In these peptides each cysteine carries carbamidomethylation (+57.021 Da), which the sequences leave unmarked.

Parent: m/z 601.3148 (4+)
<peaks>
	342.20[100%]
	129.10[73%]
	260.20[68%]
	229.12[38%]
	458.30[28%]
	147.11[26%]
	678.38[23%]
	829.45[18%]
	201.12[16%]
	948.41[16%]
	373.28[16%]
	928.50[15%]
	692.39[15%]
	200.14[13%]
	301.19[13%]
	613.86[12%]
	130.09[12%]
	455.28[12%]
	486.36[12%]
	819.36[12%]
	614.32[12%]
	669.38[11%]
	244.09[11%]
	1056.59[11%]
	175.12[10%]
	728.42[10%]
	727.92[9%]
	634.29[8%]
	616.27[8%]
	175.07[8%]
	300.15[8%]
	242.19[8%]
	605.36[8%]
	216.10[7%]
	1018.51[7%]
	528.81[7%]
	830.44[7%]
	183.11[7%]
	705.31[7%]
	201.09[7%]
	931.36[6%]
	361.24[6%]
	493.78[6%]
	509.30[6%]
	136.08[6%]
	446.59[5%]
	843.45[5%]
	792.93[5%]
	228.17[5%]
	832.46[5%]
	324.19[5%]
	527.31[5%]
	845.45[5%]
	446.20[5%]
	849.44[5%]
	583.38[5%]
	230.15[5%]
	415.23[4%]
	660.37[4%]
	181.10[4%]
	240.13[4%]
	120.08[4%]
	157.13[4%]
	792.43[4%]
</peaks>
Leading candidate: AKMDSTANEVEAVKVHSFPTLK
Posterior probability: 0.99
Close rivals: none
Theoretical neutral mass: 2401.2311 Da; Share of listed intensity explained: 52%; Bond coverage: 16 of 21; Observed mass: 2401.230 Da; Order not shown by the fragments: A1-K2, M3-D4, S5-T6, A12-V13, K14-V15
Fragment annotation: 120.08 -> imm(F), 129.10 -> y1-H2O, 130.09 -> y1-NH3, 147.11 -> y1, 183.11 -> b2-NH3, 200.14 -> b2, 242.19 -> y2-H2O, 260.20 -> y2, 300.15 -> internal VEA, 361.24 -> y3, 415.23 -> y7²⁺, 446.20 -> b4, 458.30 -> y4, 528.81 -> y9²⁺, 605.36 -> y5, 613.86 -> y11²⁺, 616.27 -> b6-H2O, 634.29 -> b6, 669.38 -> y12-H2O²⁺, 678.38 -> y12²⁺, 692.39 -> y6, 705.31 -> b7, 727.92 -> y13²⁺, 728.42 -> y13²⁺ iso1, 819.36 -> b8, 829.45 -> y7, 948.41 -> b9

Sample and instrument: The sample originates from Homo sapiens. Recorded for this sample: clinical group: histologically normal; time: fetal; material: liver; extract: basic reversed-phase peptide fractionation; method: basic reversed-phase fractionation, LTQ Orbitrap Elite; fraction: 15. Fragmentation was done with HCD.